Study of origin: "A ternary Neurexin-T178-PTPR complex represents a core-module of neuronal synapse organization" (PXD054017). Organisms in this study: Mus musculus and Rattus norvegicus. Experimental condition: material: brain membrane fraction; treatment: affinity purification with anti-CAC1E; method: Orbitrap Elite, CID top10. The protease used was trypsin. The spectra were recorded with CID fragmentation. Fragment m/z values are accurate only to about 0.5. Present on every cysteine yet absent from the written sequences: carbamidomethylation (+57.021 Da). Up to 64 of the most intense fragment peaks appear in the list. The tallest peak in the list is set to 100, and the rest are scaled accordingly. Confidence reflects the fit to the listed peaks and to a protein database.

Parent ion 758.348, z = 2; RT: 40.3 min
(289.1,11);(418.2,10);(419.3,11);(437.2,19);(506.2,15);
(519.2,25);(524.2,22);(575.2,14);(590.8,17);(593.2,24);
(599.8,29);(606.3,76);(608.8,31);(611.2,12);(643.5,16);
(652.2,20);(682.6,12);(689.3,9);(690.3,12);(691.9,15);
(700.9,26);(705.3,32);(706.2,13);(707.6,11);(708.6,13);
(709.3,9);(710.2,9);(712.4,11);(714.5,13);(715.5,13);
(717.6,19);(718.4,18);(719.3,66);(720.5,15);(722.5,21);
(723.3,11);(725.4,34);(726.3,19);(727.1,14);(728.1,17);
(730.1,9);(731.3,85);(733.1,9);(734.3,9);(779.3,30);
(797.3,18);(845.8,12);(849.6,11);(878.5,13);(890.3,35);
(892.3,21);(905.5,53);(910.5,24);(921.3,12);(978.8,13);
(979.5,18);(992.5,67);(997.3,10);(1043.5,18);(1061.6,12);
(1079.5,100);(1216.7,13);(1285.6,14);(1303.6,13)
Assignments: y3 +GGR (289.1) | y4 +E (418.2) | y5 +T (519.2) | y6 +S (606.3) | y7 +L (719.3) | y8 +W (905.5) | y9 +S (992.5) | y10 +S (1079.5) | y11 +H (1216.7) | y11^2+ (608.8) | y12 +S (1303.6) | y13^2+ +P (700.9) | b4 (437.2) | b5 +S (524.2) | b6 +S (611.2) | b7 +W (797.3) | b8 +L (910.5) | b9 +S (997.3) | y12-H2O (1285.6) | b5-H2O (506.2) | b6-H2O (593.2) | b7-H2O (779.3)
Proposed peptide: [Formyl]-SPSHSSWLSTEGGR
Est. probability: 0.65
Alternative assignments: S[Formyl]PSHSSWLSTEGGR (prob. 0.25)
The fragments leave the site open.
Taxon: Mus musculus
Neutral mass: 1514.681 Da